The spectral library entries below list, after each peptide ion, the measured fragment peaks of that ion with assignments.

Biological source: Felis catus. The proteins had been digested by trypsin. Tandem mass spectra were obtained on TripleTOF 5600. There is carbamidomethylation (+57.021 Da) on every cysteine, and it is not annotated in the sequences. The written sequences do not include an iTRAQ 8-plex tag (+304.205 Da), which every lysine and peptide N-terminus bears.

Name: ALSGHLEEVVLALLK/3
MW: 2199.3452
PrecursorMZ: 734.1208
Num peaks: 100
110.072 27 immonium H
129.103 3
133.062 7
139.088 3
143.110 5
145.099 4
145.107 4
147.111 6
149.117 3
159.091 2
185.129 4 int(LA)
199.182 3
201.184 17
203.184 8
205.191 8
213.164 3
215.118 2
217.082 2
219.195 13
221.194 3
223.202 4
227.067 5
243.131 4
244.095 8
259.095 2
285.133 3
304.116 2
305.209 6
328.192 3
358.170 3
372.174 6 int(LEE)
372.185 3
376.234 2
376.250 11 b1
442.257 4
442.290 3
451.315 42 y1
451.335 6
461.337 3 a2
484.299 3
489.340 10 b2
507.283 7
530.347 3
564.397 36 y2
564.424 3
570.813 3
571.787 4
576.362 3 b3
576.383 3
605.395 3 a4
615.372 4 b4-H2O
615.392 5
625.294 3
633.372 27
633.397 22 b4
670.366 5
677.485 17 y3
678.504 5
726.912 3 b11^2+
742.426 4
742.444 5
742.453 23 a5
742.463 5
748.500 8
748.526 17 y4
748.554 3
770.404 5
770.445 20
770.447 38 b5
771.472 3
837.403 3
855.537 3 a6
855.540 4
861.584 9
861.617 9 y5
861.646 3
883.531 3 b6
883.537 14
883.552 3
960.659 4 y6
960.702 4
984.562 4
1012.578 35 b7
1044.541 3
1113.616 11 a8
1115.610 4
1123.601 6 b8-H2O
1141.613 100 b8
1194.690 3
1212.690 12 a9
1228.691 3
1240.662 3
1240.686 56 b9
1240.760 5
1311.751 3 a10
1321.749 3 b10-H2O
1339.763 18 b10
1340.723 3
1451.894 3
1524.885 2
Certainty: confident

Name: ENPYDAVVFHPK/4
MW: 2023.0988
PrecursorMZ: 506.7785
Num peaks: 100
103.055 6
110.073 38 immonium H
129.103 11
136.077 44 immonium Y
139.088 15
141.096 25
143.106 30
143.124 7
145.104 36
147.111 15
149.117 14
153.110 35
157.099 14
158.086 9
159.104 7
160.091 9
161.114 8
163.112 11
175.120 35
185.092 19
187.072 9
188.153 8
201.184 50
203.182 18
205.192 16
213.086 20
219.194 35
221.194 16
223.202 11
233.129 20
251.104 13
268.112 7
270.184 6
271.179 10
279.098 8
280.169 7
285.135 7
286.149 36
288.205 7
304.223 7
305.214 37 whole tag
322.230 7
323.218 9
348.254 7
375.247 6
376.143 8
376.161 12
376.251 65
385.206 9 int(DAVV)
388.289 10
434.228 8
434.256 51 b1
447.194 7
451.262 7
451.317 31 y1
452.275 20
461.315 9
475.316 30
475.332 10
501.291 10
503.257 10
503.284 13
509.284 6
520.290 11
531.275 12 b2-NH3
538.294 17
538.320 11
548.294 100 b2
548.370 90 y2
548.374 8
549.283 11
554.301 6
565.328 8
567.304 16
567.334 11
600.349 6
609.364 8
622.377 16
623.393 7
667.416 7 y3-H2O
682.327 19
682.350 12
685.428 6 y3
688.388 7
699.337 8
699.359 9
701.331 9
701.368 56
705.420 11
816.365 19
816.398 35
832.486 7 y4
836.486 8
878.488 8
897.525 8
913.423 11
913.446 9
913.449 19
1114.635 17
1517.904 17
Certainty: confident

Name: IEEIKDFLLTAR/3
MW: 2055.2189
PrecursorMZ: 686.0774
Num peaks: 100
110.069 23
129.102 23
136.075 27
139.084 19
141.090 22
143.096 15
143.107 36
145.099 41
147.112 24
149.116 23
157.096 18
159.096 19
161.109 16
163.106 28
175.118 66 y1
197.129 18
201.182 100
203.185 61
205.186 45
215.138 17
219.194 48
221.191 18
223.199 19
229.121 12
243.132 14
246.157 18 y2
259.096 14
261.155 13
263.102 13
304.217 12
305.213 39
315.180 22
325.195 10
329.182 12
330.164 13
330.181 13 y3-NH3
347.200 33 y3
373.190 10
390.301 17 a1
418.289 64 b1
418.313 15
443.233 9
451.311 35
460.284 17 y4
461.301 18
489.302 9
495.264 10
508.315 10
513.291 13
519.349 10 a2
547.329 15 b2
568.269 10
573.385 32
574.357 12
639.366 11
672.376 13
676.384 37 b3
676.427 17
678.416 10
691.419 11
720.432 46 y6
720.457 74
720.490 9
732.414 12
741.412 13
742.432 25 b7^2+
755.472 12
761.482 11
763.423 9
789.453 18 b4
790.482 10
800.448 13
812.432 19
819.964 14 y11^2+
835.474 53 y7
877.032 21
920.047 9
946.065 11
1032.584 15
1034.613 10
1053.602 10
1077.629 13
1118.619 10
1187.679 15
1205.734 12
1316.734 22
1334.717 12
1335.852 19
1336.780 27 b6
1417.754 10
1419.728 10
1447.809 12
1447.893 10
1448.851 13
1455.857 12
1595.954 14
1603.885 14
1752.005 74
1894.087 43
2056.217 92 precursor
Certainty: confident

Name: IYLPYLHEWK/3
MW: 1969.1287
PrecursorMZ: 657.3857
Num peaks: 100
110.073 91 immonium H
129.103 7
136.077 36 immonium Y
139.090 18
141.093 13
141.101 8
143.100 19
143.109 19
145.106 35
147.111 16
149.118 15
157.099 11
158.092 8
159.107 8
161.110 7
162.096 7
163.111 16
175.118 7
201.184 70
203.185 35
205.192 39
215.120 9
219.196 50
221.196 20
223.202 21
229.122 6
233.131 17
239.115 18
249.164 6
251.151 14
261.126 13
267.110 17
304.232 7
305.209 39 whole tag
323.224 8
328.113 7
352.206 7
374.221 8
376.247 10
380.193 7 int(LHE)
390.295 13 a1
390.315 7
418.279 37
418.301 100 b1
451.303 24
451.321 50 y1
531.374 16
548.339 7
548.363 9
553.372 11 a2
581.356 46 b2
581.381 12
598.386 32
598.403 10
599.373 9
637.396 23 y2
640.312 12
646.400 22
647.418 19
666.443 7 a3
694.423 25
694.444 38 b3
694.468 6
695.463 12
711.454 8
711.484 9
712.472 16
733.443 15
748.420 7 y3-H2O
766.417 10
766.437 11 y3
802.425 7
802.457 9
820.461 9
848.535 10
848.560 8
867.510 7
885.482 10 y4-H2O
903.477 12
903.496 13 y4
903.521 12
903.528 9
903.547 10
921.506 13
922.541 7
926.600 6
949.585 8
954.555 14 b5
1002.557 7
1002.594 8
1020.559 7
1020.591 7
1067.642 12 b6
1078.637 10
1103.633 8
1121.626 9
1122.594 7
1195.722 13
1204.708 8 b7
1258.698 6 y7-H2O
Certainty: confident